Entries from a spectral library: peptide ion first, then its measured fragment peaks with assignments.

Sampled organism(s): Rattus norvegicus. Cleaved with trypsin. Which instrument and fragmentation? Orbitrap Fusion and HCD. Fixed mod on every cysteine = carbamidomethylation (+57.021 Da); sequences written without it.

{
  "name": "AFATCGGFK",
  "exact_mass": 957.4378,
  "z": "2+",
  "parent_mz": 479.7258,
  "MZ": [110.0716, 120.0807, 120.0910, 127.0868, 129.1023, 130.0656, 130.0861, 136.0758, 147.1126, 155.0813, 158.0920, 159.0922, 173.1284, 175.1191, 186.0876, 187.0871, 191.1176, 191.1378, 200.1433, 217.1342, 219.1134, 227.1542, 228.4336, 255.1477, 272.1755, 284.1233, 289.1631, 300.1672, 310.1760, 339.1656, 351.2022, 367.1970, 379.8346, 380.1718, 388.1971, 408.2286, 427.6927, 431.2440, 435.2043, 462.1982, 483.2116, 520.7292, 533.2321, 544.2875, 566.2405, 568.2546, 569.2515, 576.2203, 581.2706, 588.3343, 588.9417, 589.2689, 595.7946, 659.3785, 669.2992, 714.3425, 716.3964, 722.3327, 723.3259, 740.3392, 764.4371, 854.3708, 855.3847, 887.4119],
  "y": [8, 100, 7, 8, 55, 8, 4, 16, 26, 19, 7, 8, 5, 8, 5, 5, 90, 5, 7, 4, 32, 5, 10, 15, 33, 9, 21, 4, 7, 6, 5, 7, 9, 10, 4, 7, 20, 4, 6, 4, 5, 4, 6, 15, 6, 21, 28, 4, 5, 4, 4, 4, 4, 7, 32, 6, 5, 11, 6, 89, 6, 20, 5, 6],
  "ann": ["", "F immonium", "", "", "y1-H2O", "", "y1-NH3", "", "y1", "", "", "", "", "", "", "", "a2", "", "", "", "b2", "", "", "", "", "", "", "", "", "", "y3", "", "", "", "", "y4", "", "", "y8-H2O++", "", "", "", "", "", "", "y5", "", "", "", "", "", "", "", "", "y6", "", "", "y7-H2O", "", "y7", "", "", "", "y8"]
}
Estimated confidence: 0.99

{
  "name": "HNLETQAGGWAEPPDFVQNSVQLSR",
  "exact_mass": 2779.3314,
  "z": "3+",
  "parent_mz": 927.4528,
  "MZ": [110.0714, 130.0649, 159.0916, 171.0763, 175.1191, 201.0856, 228.1337, 262.1502, 310.1395, 375.2360, 375.7163, 457.2114, 460.7505, 484.7338, 494.2348, 497.2840, 503.2954, 533.7559, 547.7490, 554.3038, 556.2808, 583.2729, 595.2894, 602.3652, 689.3954, 695.3608, 723.3428, 735.3757, 743.8851, 750.4052, 778.3844, 794.3779, 803.4342, 807.4325, 851.3986, 904.4771, 908.4209, 910.4449, 920.4954, 931.4980, 932.4900, 952.4675, 959.0057, 959.5193, 968.4614, 982.9799, 983.4836, 997.5107, 1030.5585, 1036.4873, 1066.5042, 1094.5029, 1132.5657, 1165.5333, 1177.6268, 1178.6154, 1266.5879, 1277.5660, 1292.6486, 1294.5787, 1389.7123, 1440.6687, 1486.7682, 1615.8019],
  "y": [3, 6, 14, 5, 3, 3, 5, 3, 3, 2, 2, 2, 8, 3, 3, 3, 4, 3, 3, 6, 3, 3, 3, 2, 4, 5, 5, 4, 100, 3, 6, 7, 7, 2, 4, 2, 16, 3, 10, 11, 4, 2, 3, 5, 3, 4, 5, 2, 5, 4, 3, 9, 2, 8, 3, 3, 3, 3, 3, 36, 9, 4, 25, 3],
  "ann": ["H immonium", "", "W immonium", "", "y1", "internal AE", "internal NL", "y2", "internal PPD", "y3", "", "", "", "", "b4", "", "y4", "", "b10++", "", "", "b11++", "b5", "y5", "y6", "y12++", "b6", "y13-NH3++", "y13++", "", "", "b7", "y7", "", "b8", "", "b9", "", "", "y8", "", "", "", "", "", "", "", "", "y9", "", "a10", "b10", "", "b11", "y10", "", "a12", "b12-NH3", "y11", "b12", "y12", "", "y13", "y14"]
}
Estimated confidence: 0.99